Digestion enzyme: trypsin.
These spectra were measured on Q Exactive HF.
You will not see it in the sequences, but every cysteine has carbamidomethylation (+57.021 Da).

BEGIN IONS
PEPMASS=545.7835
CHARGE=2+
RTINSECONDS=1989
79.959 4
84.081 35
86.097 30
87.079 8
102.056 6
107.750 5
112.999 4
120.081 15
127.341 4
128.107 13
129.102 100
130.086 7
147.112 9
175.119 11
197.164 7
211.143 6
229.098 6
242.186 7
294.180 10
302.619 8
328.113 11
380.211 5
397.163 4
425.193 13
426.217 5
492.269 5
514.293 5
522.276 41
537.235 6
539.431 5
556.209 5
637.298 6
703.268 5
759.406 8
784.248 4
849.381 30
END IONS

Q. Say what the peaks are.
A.
imm K-NH3	84.08
imm L/I	86.10
imm F	120.08
y1-H2O	129.10
y1-NH3	130.09
y1	147.11
b2	242.19
y2	294.18
internal PDD	328.11
y7++	425.19
y4	522.28
internal PDDPM	556.21
y5	637.30
y7	849.38

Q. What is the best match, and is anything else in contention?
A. KLPDDPMFK (near certain)

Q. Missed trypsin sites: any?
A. It contains 1, located after K1.

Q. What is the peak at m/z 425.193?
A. At m/z 425.193: y7++, corresponding to the last 7 residues (PDDPMFK), charge 2+.

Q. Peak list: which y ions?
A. y1, y2, y4, y5 and y7.

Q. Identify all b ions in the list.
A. b2.